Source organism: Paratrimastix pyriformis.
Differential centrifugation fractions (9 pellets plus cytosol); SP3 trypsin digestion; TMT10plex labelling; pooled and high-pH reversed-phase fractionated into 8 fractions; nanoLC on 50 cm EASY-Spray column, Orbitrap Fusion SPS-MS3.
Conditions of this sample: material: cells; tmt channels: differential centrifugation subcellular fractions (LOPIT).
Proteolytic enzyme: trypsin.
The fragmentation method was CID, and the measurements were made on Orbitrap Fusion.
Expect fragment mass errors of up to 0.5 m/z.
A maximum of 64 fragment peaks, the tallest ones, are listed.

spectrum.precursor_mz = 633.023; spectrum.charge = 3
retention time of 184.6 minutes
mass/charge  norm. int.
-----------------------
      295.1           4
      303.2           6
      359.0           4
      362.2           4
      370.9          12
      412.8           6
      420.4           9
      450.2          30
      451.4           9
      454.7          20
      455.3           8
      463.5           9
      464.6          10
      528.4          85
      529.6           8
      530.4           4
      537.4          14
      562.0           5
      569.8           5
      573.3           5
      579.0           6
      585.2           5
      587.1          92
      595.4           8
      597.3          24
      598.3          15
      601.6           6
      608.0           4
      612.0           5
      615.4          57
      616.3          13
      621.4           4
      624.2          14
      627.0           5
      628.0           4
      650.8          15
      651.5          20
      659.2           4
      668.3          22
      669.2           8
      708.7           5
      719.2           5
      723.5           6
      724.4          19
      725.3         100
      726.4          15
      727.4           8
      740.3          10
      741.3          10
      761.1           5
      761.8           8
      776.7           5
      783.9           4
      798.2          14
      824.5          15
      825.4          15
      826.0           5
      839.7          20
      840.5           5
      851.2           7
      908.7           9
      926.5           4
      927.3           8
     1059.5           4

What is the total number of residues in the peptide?
It has 15 residues.

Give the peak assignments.
y2 +QR (303.2), y3 +F (450.2), y4 +F (597.3), y5 +A (668.3), y6 +G (725.3), y7 +V (824.5), y7++ (412.8), b5 (740.3), b5++ (370.9), b6++ +V (420.4), b7 +S (926.5), b8++ +F (537.4), b9++ +V (587.1), b10++ +G (615.4), b11++ +A (650.8), b12++ +F (724.4), b13++ +F (798.2), b8-H2O++ (528.4), y3 isotope (451.4), y5 isotope (669.2), y6 isotope (726.4)

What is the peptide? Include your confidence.
1. [+229.1629]-PLNSVVSFVGAFFQR, confident, 99%